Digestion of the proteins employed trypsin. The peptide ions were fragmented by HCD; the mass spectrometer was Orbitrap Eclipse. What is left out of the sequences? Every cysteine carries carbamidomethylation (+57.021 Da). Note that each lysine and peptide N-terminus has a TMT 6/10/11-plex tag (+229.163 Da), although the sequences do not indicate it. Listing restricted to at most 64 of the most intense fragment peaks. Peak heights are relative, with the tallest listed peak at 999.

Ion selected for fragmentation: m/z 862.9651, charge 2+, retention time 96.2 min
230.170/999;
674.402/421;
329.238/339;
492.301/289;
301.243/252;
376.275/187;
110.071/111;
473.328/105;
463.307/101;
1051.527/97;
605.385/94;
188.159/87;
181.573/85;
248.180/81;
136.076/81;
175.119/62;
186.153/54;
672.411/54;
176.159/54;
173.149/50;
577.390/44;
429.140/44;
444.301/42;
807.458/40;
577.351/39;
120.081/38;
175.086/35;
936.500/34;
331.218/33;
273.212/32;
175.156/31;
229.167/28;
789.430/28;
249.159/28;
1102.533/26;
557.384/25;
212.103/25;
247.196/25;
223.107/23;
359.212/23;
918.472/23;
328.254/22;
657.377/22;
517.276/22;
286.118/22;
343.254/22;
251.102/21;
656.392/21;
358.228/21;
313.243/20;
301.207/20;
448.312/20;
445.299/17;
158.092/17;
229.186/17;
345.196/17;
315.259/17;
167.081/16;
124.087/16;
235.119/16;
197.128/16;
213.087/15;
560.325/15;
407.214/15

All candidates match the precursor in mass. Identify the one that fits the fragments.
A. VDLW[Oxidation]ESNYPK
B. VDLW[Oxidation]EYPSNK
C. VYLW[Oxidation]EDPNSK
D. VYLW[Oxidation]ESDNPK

VYLW[Oxidation]EDPNSK, listed as C. Matched b and y ion counts: 3 for A, 5 for B, 12 for C and 9 for D.

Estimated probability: 90%
Explained peaks:
Imm-Y	136.08
int PN	212.10
int DP	213.09
cleaved tag	230.17
a1	301.24
b1	329.24
y1	376.28
y2-H2O	445.30
y2	463.31
b2	492.30
y3-NH3	560.33
y3	577.35
a3	577.39
b3	605.39
y4-H2O	656.39
y4-NH3	657.38
y4	674.40
y5	789.43
b4	807.46
y6	918.47
b5	936.50
b6	1051.53
y7-H2O	1102.53